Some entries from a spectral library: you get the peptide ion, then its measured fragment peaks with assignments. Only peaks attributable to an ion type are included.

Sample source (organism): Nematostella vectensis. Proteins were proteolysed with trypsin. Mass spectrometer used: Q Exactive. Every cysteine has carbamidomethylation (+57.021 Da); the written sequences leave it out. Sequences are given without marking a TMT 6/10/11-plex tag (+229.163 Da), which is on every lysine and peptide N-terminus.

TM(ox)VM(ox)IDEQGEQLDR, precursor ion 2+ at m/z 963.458
101.07 0.056 <Imm-Q>
112.09 0.077 <Imm-R-NH3>
158.09 0.083 <y1-NH3>
175.12 1.000 <y1>
230.17 0.703 <intact tag>
273.12 0.090 <y2-NH3>
303.22 0.232 <a1>
331.22 0.251 <b1>
414.25 0.162 <b2-CH4SO>
478.25 0.108 <b2>
513.32 0.184 <b3-CH4SO>
531.29 0.156 <y4>
549.33 0.275 <a3>
577.32 0.070 <b3>
845.41 0.106 <y7>
888.47 0.083 <b6-CH4SO>
931.46 0.108 <parent-CH4SO++>
956.45 0.100 <y8-H2O>
974.45 0.296 <y8>
1089.47 0.058 <y9>
1202.56 0.054 <y10>
1285.60 0.086 <y11-CH4SO>
Estimated confidence: almost certain

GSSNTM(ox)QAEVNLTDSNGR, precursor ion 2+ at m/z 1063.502
112.09 0.087 <Imm-R-NH3>
158.09 0.091 <y1-NH3>
175.12 0.203 <y1>
230.17 0.297 <intact tag>
232.14 0.056 <y2>
287.19 0.108 <b1>
329.16 0.057 <y3-NH3>
346.23 0.097 <a2>
374.22 0.118 <b2>
415.20 0.064 <y4-H2O>
433.21 1.000 <y4>
433.26 0.082 <a3>
461.25 0.123 <b3>
547.30 0.072 <a4>
548.24 0.130 <y5>
575.30 0.198 <b4>
648.35 0.195 <a5>
649.29 0.087 <y6>
658.33 0.051 <b5-H2O>
676.34 0.195 <b5>
759.38 0.112 <b6-CH4SO>
762.37 0.068 <y7>
876.41 0.146 <y8>
887.44 0.115 <b7-CH4SO>
951.44 0.064 <b7>
958.48 0.115 <b8-CH4SO>
975.48 0.237 <y9>
1087.52 0.273 <b9-CH4SO>
1104.52 0.100 <y10>
1151.51 0.057 <b9>
1175.56 0.176 <y11>
1186.59 0.174 <b10-CH4SO>
1250.59 0.067 <b10>
1285.60 0.058 <y12-H2O>
1300.62 0.121 <b11-CH4SO>
1303.62 0.103 <y12>
1386.65 0.174 <y13-CH4SO>
1413.71 0.080 <b12-CH4SO>
1487.71 0.088 <y14-CH4SO>
1601.74 0.080 <y15-CH4SO>
1629.79 0.281 <b14-CH4SO>
Estimated confidence: almost certain

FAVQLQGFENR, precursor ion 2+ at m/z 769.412
101.07 0.096 <Imm-Q>
102.05 0.043 <Imm-E>
112.09 0.083 <Imm-R-NH3>
120.08 0.283 <Imm-F>
158.09 0.080 <y1-NH3>
175.12 0.328 <y1>
177.10 0.031 <int. GF-CO>
205.09 0.036 <int. GF>
230.17 1.000 <intact tag>
242.15 0.025 <int. QL>
272.13 0.131 <y2-NH3>
277.11 0.038 <int. FE>
289.16 0.280 <y2>
299.17 0.038 <int. AVQ>
349.24 0.152 <a1>
377.23 0.284 <b1>
401.17 0.024 <y3-NH3>
420.28 0.081 <a2>
448.27 0.243 <b2>
519.34 0.043 <a3>
547.34 0.199 <b3>
622.29 0.056 <y5>
647.40 0.035 <a4>
675.39 0.223 <b4>
750.34 0.024 <y6>
788.48 0.075 <b5>
863.43 0.062 <y7>
916.53 0.035 <b6>
973.55 0.029 <b7>
974.46 0.028 <y8-NH3>
991.48 0.066 <y8>
1090.55 0.053 <y9>
1161.59 0.068 <y10>
Estimated confidence: almost certain

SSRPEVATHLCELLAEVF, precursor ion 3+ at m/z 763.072
102.05 0.033 <Imm-E>
110.07 0.079 <Imm-H>
120.08 0.096 <Imm-F>
133.04 0.032 <Imm-C(cam)>
166.09 0.108 <y1>
185.13 0.038 <int. LA>
201.09 0.061 <int. AE>
201.12 0.043 <int. EV-CO>
229.12 0.027 <int. EV>
230.17 0.042 <intact tag>
262.08 0.013 <int. CE-CO>
265.15 0.046 <y2>
274.12 0.015 <int. LC>
290.08 0.053 <int. CE>
300.15 0.016 <int. EVA>
314.17 0.031 <int. LAE>
393.72 0.011 <b5++>
403.16 0.068 <int. LCE>
516.25 0.015 <int. LCEL>
520.29 0.013 <b8-H2O++>
560.33 0.024 <b3>
846.93 0.012 <b13-NH3++>
1029.58 0.012 <a8>
1057.58 0.069 <b8>
1166.64 0.109 <a9>
1176.63 0.035 <b9-H2O>
1194.64 0.468 <b9>
1279.73 0.046 <a10>
1307.72 0.239 <b10>
1439.76 0.143 <a11>
1450.73 0.014 <b11-NH3>
1467.75 0.261 <b11>
1568.80 0.173 <a12>
1596.79 1.000 <b12>
1681.88 0.125 <a13>
1691.87 0.014 <b13-H2O>
1709.88 0.504 <b13>
1794.96 0.019 <a14>
1822.96 0.081 <b14>
1894.00 0.022 <b15>
2023.03 0.011 <b16>
Estimated confidence: almost certain